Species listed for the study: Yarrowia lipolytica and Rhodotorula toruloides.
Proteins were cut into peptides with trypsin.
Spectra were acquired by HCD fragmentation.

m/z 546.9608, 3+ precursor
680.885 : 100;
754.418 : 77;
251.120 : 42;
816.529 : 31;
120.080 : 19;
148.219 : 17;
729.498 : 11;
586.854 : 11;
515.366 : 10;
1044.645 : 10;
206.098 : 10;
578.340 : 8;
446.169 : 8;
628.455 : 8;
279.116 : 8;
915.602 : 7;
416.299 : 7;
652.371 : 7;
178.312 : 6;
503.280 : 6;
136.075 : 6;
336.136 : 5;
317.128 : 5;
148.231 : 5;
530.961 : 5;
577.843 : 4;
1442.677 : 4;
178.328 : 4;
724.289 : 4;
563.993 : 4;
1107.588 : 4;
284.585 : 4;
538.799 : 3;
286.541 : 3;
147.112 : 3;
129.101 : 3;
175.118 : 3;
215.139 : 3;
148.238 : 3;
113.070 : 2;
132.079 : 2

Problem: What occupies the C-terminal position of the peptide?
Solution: K, that is, lysine.

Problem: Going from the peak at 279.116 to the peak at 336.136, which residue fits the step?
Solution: The spacing of 57.020 matches glycine (G), whose residue mass is 57.021.

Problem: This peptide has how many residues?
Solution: 14 residues long.

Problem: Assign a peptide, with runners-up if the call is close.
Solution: MFGMQEVSTLVRIK
Probability correct: 99%

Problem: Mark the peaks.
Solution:
- 120.080: immonium F
- 129.101: y_1-18
- 147.112: y_1
- 215.139: int. TL
- 251.120: a_2
- 279.116: b_2
- 317.128: int. GMQ
- 336.136: b_3
- 416.299: y_3
- 446.169: int. GMQE
- 503.280: y_13^3+
- 515.366: y_4
- 577.843: y_10-18^2+
- 578.340: y_10-17^2+
- 586.854: y_10^2+
- 628.455: y_5
- 652.371: y_11^2+
- 680.885: y_12^2+
- 724.289: b_6
- 729.498: y_6
- 754.418: y_13^2+
- 816.529: y_7
- 915.602: y_8
- 1044.645: y_9